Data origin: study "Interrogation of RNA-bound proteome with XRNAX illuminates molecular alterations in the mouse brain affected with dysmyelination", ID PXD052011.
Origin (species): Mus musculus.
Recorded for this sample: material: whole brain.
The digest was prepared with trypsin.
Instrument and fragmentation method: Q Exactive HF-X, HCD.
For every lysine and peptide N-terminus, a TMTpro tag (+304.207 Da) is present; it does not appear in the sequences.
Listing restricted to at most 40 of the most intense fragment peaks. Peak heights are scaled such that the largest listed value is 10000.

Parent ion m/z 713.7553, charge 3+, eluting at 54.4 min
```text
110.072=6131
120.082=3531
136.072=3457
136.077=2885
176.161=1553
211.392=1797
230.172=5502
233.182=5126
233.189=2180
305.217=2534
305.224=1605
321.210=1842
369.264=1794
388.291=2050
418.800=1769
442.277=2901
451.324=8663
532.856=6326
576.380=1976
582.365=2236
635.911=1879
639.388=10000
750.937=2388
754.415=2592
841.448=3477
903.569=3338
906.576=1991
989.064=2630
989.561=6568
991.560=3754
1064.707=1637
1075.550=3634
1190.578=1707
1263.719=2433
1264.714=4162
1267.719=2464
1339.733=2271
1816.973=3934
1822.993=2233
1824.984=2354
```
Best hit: KVLDSFSN[+0.9840]GMK - 99%
Mass error: +10.0 ppm; Explained intensity: 40%; Backbone bonds with an ion: 9 of 10; From protein: Hemoglobin subunit beta (HBB, P02070); Residues: 65-75; Taxon: Bos taurus
Annotation: 120.082 (F immonium) | 305.217 (intact tag) | 369.264 (b1 2+) | 418.800 (b2 2+) | 451.324 (y1) | 532.856 (b4 2+) | 582.365 (y2) | 639.388 (y3) | 750.937 (b8 2+) | 754.415 (y4) | 841.448 (y5) | 1064.707 (b4) | 1075.550 (y7) | 1190.578 (y8)